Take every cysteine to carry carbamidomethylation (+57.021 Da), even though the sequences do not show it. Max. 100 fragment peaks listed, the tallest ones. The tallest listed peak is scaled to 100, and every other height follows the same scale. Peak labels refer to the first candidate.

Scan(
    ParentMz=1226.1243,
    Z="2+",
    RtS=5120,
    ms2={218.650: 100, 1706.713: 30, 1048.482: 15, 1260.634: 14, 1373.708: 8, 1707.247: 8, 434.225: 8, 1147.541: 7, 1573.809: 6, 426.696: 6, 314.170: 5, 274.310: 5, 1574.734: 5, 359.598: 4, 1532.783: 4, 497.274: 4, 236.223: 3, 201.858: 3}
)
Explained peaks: 434.225 (y4); 1048.482 (y10); 1147.541 (y11); 1260.634 (y12); 1373.708 (y13); 1573.809 (y15); 314.170 (b3)
Ranked matches:
  AELACVYASLILVDDDVAVTGEK (90%)
Mods: only the fixed ones; Chemical formula: C107H175N25O38S; Monoisotopic mass: 2450.2251 Da; Precursor error: +3.7 ppm; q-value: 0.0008; From protein: Large ribosomal subunit protein P1 (RpLP1, P08570); Location: 5-27; Species: Drosophila melanogaster; Precursor neutral mass: 2450.234 Da; Order not shown by the fragments: A1-L3, A4-A8, S9-L10, D14-V19, T20-K23

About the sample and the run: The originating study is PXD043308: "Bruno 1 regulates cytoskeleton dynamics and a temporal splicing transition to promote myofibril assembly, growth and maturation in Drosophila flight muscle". organism=Drosophila melanogaster. The sample: material: flight muscle. The proteins were cleaved with trypsin. Instrument: Q Exactive HF (fragmentation by HCD).